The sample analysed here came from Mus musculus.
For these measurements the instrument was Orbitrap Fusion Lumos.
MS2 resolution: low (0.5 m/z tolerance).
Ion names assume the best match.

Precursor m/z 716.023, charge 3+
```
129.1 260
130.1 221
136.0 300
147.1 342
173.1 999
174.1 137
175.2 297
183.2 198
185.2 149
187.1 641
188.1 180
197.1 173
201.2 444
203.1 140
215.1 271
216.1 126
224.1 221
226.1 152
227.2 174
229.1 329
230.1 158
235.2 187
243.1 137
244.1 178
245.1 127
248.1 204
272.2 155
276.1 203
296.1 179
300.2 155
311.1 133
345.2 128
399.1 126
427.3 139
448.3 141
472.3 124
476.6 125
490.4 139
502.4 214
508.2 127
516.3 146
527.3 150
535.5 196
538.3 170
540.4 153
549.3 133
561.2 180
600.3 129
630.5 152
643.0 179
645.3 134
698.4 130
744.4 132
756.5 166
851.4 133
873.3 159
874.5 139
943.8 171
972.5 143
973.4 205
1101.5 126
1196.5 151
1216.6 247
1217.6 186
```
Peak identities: nothing assigned
Candidates: unassigned
Observed mass: 2145.047 Da